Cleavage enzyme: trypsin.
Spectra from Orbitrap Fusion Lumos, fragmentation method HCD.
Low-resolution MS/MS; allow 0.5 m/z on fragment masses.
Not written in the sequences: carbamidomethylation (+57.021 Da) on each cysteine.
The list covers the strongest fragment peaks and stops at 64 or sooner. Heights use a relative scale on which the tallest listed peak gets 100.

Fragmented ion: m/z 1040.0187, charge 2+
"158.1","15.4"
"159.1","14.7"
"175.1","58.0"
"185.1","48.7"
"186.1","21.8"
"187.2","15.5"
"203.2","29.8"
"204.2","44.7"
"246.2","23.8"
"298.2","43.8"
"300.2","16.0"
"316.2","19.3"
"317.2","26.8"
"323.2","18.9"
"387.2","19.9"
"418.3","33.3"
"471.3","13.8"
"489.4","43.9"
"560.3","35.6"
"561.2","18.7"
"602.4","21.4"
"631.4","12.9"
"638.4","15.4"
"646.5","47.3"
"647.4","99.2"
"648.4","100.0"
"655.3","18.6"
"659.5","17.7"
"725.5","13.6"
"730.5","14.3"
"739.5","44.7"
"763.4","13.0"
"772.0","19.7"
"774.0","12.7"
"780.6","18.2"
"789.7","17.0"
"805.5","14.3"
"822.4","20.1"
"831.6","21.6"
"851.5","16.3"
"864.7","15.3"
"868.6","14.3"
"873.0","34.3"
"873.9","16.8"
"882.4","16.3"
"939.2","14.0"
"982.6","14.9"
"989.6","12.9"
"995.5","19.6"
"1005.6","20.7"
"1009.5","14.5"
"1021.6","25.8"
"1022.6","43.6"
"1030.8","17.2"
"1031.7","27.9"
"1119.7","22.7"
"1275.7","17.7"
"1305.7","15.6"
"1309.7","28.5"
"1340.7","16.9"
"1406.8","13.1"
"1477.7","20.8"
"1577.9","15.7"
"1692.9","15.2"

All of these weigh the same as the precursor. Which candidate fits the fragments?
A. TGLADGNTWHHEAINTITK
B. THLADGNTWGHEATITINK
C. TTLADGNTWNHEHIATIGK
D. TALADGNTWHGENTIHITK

Candidate C, TTLADGNTWNHEHIATIGK. Totals of matched b and y ions: 5 for A, 2 for B, 25 for C and 1 for D.

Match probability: 99%
Interpreted peaks: 204.2: y(2)+; 317.2: y(3)+; 418.3: y(4)+; 489.4: y(5)+; 602.4: y(6)+; 739.5: y(7)+; 868.6: y(8)+; 1005.6: y(9)+; 1119.7: y(10)+; 560.3: y(10)++; 1305.7: y(11)+; 1406.8: y(12)+; 1577.9: y(14)+; 789.7: y(14)++; 1692.9: y(15)+; 939.2: y(17)++; 989.6: y(18)++; 203.2: b(2)+; 316.2: b(3)+; 387.2: b(4)+; 1340.7: b(12)+; 1477.7: b(13)+; 831.6: b(15)++; 300.2: y(3)-NH3+; 471.3: y(5)-H2O+; 851.5: y(8)-NH3+; 780.6: y(14)-H2O++; 185.1: b(2)-H2O+; 298.2: b(3)-H2O+; 655.3: b(7)-H2O+; 175.1: a(2)+